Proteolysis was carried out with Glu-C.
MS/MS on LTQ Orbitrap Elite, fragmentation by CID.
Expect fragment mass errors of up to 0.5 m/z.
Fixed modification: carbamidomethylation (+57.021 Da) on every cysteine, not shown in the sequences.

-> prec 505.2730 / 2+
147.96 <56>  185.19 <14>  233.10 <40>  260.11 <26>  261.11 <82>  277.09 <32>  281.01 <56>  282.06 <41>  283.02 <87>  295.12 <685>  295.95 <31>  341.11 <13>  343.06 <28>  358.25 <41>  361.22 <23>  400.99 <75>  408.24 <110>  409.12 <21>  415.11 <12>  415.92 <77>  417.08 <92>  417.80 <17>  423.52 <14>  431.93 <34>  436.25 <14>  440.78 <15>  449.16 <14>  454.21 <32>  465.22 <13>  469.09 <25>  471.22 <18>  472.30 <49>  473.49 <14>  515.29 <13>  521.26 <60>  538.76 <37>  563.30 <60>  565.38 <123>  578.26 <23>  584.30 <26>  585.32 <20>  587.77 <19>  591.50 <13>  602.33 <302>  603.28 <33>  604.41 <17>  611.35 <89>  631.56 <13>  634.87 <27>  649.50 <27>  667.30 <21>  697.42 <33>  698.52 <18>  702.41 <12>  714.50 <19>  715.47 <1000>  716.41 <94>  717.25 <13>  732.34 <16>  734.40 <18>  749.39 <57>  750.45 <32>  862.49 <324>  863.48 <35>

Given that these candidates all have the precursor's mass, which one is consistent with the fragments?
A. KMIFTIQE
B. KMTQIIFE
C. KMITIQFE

KMTQIIFE, option B. Matched b and y fragment ions: 7 for A, 13 for B and 10 for C.

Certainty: 99%
Interpreted peaks: 147.96 = y1, 260.11 = b2, 277.09 = y2-H2O, 295.12 = y2, 361.22 = b3, 408.24 = y3, 409.12 = y3 iso1, 472.30 = b4-NH3, 473.49 = b4-NH3 iso1, 521.26 = y4, 584.30 = b5-H2O, 602.33 = b5, 603.28 = b5 iso1, 649.50 = y5, 697.42 = b6-H2O, 698.52 = b6-H2O iso1, 715.47 = b6, 716.41 = b6 iso1, 862.49 = b7